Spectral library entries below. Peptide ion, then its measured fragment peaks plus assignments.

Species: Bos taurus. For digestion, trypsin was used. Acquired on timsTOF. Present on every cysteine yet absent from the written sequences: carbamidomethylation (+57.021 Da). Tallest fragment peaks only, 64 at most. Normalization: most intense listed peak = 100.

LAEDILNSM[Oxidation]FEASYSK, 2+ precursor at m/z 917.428
303.022 ... 2.9
314.167 ... 2.4 = b(3)
316.110 ... 2.4 = int(AED)
362.203 ... 3.2
369.079 ... 3.0
387.205 ... 2.9
397.231 ... 2.9
429.198 ... 13.1 = b(4)
442.230 ... 5.3
484.239 ... 11.4 = y(4)
497.269 ... 2.4
499.240 ... 3.0
509.304 ... 3.1
514.286 ... 5.5 = a(5)
525.278 ... 2.8
542.278 ... 19.7 = b(5)
544.279 ... 4.9
629.309 ... 2.3
638.279 ... 3.0 = y(11)-NH3^2+
655.363 ... 15.0 = b(6)
657.364 ... 2.6
671.337 ... 2.5
678.845 ... 2.8
685.320 ... 6.0
700.703 ... 2.7
718.364 ... 2.9
737.314 ... 2.3
752.363 ... 3.8 = b(7)-NH3
769.400 ... 4.5 = b(7)
771.364 ... 2.4
771.401 ... 4.6
792.387 ... 8.6
831.374 ... 5.6 = y(7)
832.392 ... 11.4
844.374 ... 2.4
856.429 ... 4.6 = b(8)
868.394 ... 2.9
879.457 ... 2.7
886.929 ... 2.4
895.457 ... 2.3
899.936 ... 2.9
907.967 ... 2.8
908.910 ... 4.7 = precursor-NH3^2+
909.312 ... 2.5
911.477 ... 2.7
915.421 ... 2.7
1001.437 ... 2.3
1065.453 ... 12.6 = y(9)
1115.504 ... 3.5
1148.561 ... 4.4
1169.542 ... 2.4
1179.495 ... 11.2 = y(10)
1180.512 ... 11.5
1181.498 ... 3.7
1204.600 ... 2.5
1292.575 ... 6.7 = y(11)
1293.630 ... 2.5
1294.581 ... 11.9
1304.568 ... 4.1
1391.683 ... 3.1
1751.834 ... 7.8
1831.849 ... 100.0
1835.929 ... 12.2
2748.627 ... 8.4
ID confidence: secure, 99%

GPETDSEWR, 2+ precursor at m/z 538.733
291.151 ... 9.3
327.144 ... 9.3
372.641 ... 17.7
379.952 ... 2.2
382.160 ... 8.2
387.152 ... 7.8
396.087 ... 5.7
398.143 ... 11.2
408.731 ... 9.7
419.150 ... 9.3
430.755 ... 2.3
433.207 ... 12.2
441.667 ... 13.8
443.170 ... 11.4
445.716 ... 8.4
458.088 ... 4.5
484.724 ... 9.3
501.198 ... 10.8
501.216 ... 13.5 = y(8)-H2O^2+
507.582 ... 3.9
509.583 ... 15.3
510.221 ... 12.0 = y(8)^2+
516.223 ... 13.1
524.365 ... 3.6
529.726 ... 16.3 = precursor-H2O^2+
560.239 ... 11.2 = y(4)-NH3
562.192 ... 8.5
577.271 ... 20.3 = y(4)
603.272 ... 11.6
614.245 ... 9.9
674.302 ... 12.0
692.294 ... 21.3 = y(5)
696.093 ... 2.7
705.250 ... 1.2
732.317 ... 6.3
750.334 ... 15.7
775.338 ... 4.6 = y(6)-H2O
775.365 ... 10.2
793.345 ... 100.0 = y(6)
793.419 ... 4.6
793.990 ... 4.3
794.375 ... 6.8
886.363 ... 8.7
904.377 ... 17.6 = y(7)-H2O
908.327 ... 9.3
912.388 ... 18.3
912.426 ... 1.7
922.343 ... 14.5
922.385 ... 71.9 = y(7)
924.366 ... 10.3
ID confidence: secure, 99%

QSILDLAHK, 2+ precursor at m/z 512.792
227.113 ... 20.5
230.923 ... 21.4
252.131 ... 26.8
284.172 ... 36.9 = y(2)
311.169 ... 31.6 = b(3)-H2O
321.158 ... 43.7
322.153 ... 24.9
325.130 ... 20.5
331.152 ... 18.1
331.210 ... 20.2
342.200 ... 17.4 = int(ILD)
342.801 ... 20.3
360.084 ... 17.9
372.130 ... 23.5
372.727 ... 21.2
378.210 ... 17.9
382.234 ... 20.9
425.113 ... 20.0
430.730 ... 21.9 = b(8)-H2O^2+
432.182 ... 44.7
449.541 ... 29.4
464.226 ... 17.7
468.193 ... 20.0
468.289 ... 45.4 = y(4)
471.246 ... 18.1
472.228 ... 19.7
474.288 ... 17.7
494.765 ... 28.7
494.782 ... 21.4
498.278 ... 25.7
500.275 ... 17.0
503.187 ... 18.3
503.783 ... 18.6 = precursor-H2O^2+
509.945 ... 24.5
510.287 ... 52.5
522.788 ... 18.4
537.912 ... 29.9
542.262 ... 18.6
558.305 ... 21.2
565.310 ... 22.1 = y(5)-H2O
583.317 ... 88.5 = y(5)
586.318 ... 31.1
586.808 ... 20.5
589.234 ... 22.8
596.318 ... 26.1
633.828 ... 28.3
639.105 ... 18.3
642.861 ... 37.4
643.292 ... 19.3
651.368 ... 55.8
658.368 ... 17.9
664.839 ... 20.3
678.882 ... 18.3
696.401 ... 87.3 = y(6)
698.419 ... 19.3
701.290 ... 20.0
706.882 ... 38.3
711.323 ... 17.4
756.403 ... 45.2
759.396 ... 17.6
825.430 ... 19.1
854.457 ... 24.4
896.518 ... 100.0 = y(8)
1443.795 ... 24.5
ID confidence: secure, 99%

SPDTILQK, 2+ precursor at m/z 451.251
213.088 ... 16.0
251.065 ... 6.2
253.814 ... 8.9
257.164 ... 11.7
262.153 ... 6.9
263.805 ... 5.5
275.172 ... 10.3 = y(2)
278.798 ... 14.0
279.796 ... 10.6
305.112 ... 12.8
308.164 ... 4.9
312.151 ... 26.9
314.133 ... 19.7 = int(PDT)
314.145 ... 5.6
322.782 ... 9.9
322.790 ... 29.5
328.782 ... 4.6
330.164 ... 19.4 = int(DTI)
330.173 ... 8.4
345.137 ... 5.1
345.245 ... 5.0
365.786 ... 5.9
368.178 ... 6.1
368.790 ... 6.6
369.067 ... 5.2
369.785 ... 23.4
371.088 ... 6.5
388.254 ... 31.8 = y(3)
398.134 ... 8.8
398.726 ... 9.5 = y(7)-H2O^2+
401.163 ... 19.9 = b(4)
411.654 ... 5.6
427.221 ... 11.9 = int(PDTI)
442.262 ... 6.5
456.278 ... 5.6 = int(TILQ)
458.132 ... 7.3
468.115 ... 5.8
468.244 ... 4.8
487.352 ... 4.5
496.233 ... 5.9 = b(5)-H2O
522.289 ... 4.5
523.147 ... 6.2
523.284 ... 4.8
530.200 ... 6.4
533.129 ... 6.9
537.300 ... 6.9
540.362 ... 5.0
554.305 ... 8.8
599.337 ... 6.3
602.388 ... 37.9 = y(5)
609.320 ... 5.1 = b(6)-H2O
623.343 ... 5.2
631.186 ... 6.8
649.357 ... 7.1
660.364 ... 5.9
668.350 ... 6.2
687.226 ... 5.7
691.320 ... 8.7
691.386 ... 5.1
700.405 ... 14.3
717.411 ... 93.1 = y(6)
798.430 ... 6.5
814.468 ... 100.0 = y(7)
814.485 ... 5.6
ID confidence: secure, 99%

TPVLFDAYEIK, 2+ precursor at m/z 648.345
235.111 ... 4.4
260.198 ... 4.9 = y(2)
280.169 ... 7.4 = b(3)-H2O
293.113 ... 5.4 = int(YE)
294.176 ... 4.6
298.173 ... 18.2 = b(3)
310.221 ... 4.7
328.187 ... 5.7
342.200 ... 5.6
365.153 ... 5.2
367.238 ... 5.3
369.780 ... 5.3
376.180 ... 7.4
383.258 ... 4.7
394.254 ... 4.7
405.098 ... 4.0
411.258 ... 28.3 = b(4)
429.284 ... 4.2
447.223 ... 4.7 = int(LFDA)
458.283 ... 4.4
479.172 ... 4.2 = int(DAYE)
479.184 ... 4.3
497.205 ... 6.2 = int(FDAY)
499.737 ... 5.2
548.831 ... 5.3
549.798 ... 7.7
552.302 ... 10.8 = y(4)
552.649 ... 5.9
553.687 ... 4.5
556.696 ... 5.1
558.257 ... 4.0
558.323 ... 4.4 = b(5)
572.302 ... 8.3 = int(PVLFD)
580.234 ... 5.4
582.298 ... 4.5
592.253 ... 5.0
597.824 ... 36.7 = y(10)^2+
598.322 ... 37.7 = y(10)^2+ iso1
602.312 ... 4.7
608.231 ... 3.8
609.227 ... 4.5
610.284 ... 10.4
617.339 ... 4.6
618.315 ... 4.8
623.333 ... 28.8 = y(5)
626.249 ... 9.6
637.328 ... 4.7
643.304 ... 4.0
656.351 ... 4.0
664.333 ... 4.4
673.357 ... 15.9 = b(6)
712.325 ... 4.3
738.358 ... 51.0 = y(6)
740.328 ... 4.6
750.391 ... 5.6
885.426 ... 100.0 = y(7)
921.504 ... 3.9
998.517 ... 92.9 = y(8)
1000.530 ... 35.7
1036.497 ... 15.4 = b(9)
1097.576 ... 24.8 = y(9)
1098.586 ... 25.9 = y(9) iso1
1121.570 ... 4.3
1295.690 ... 61.6 = precursor
ID confidence: secure, 99%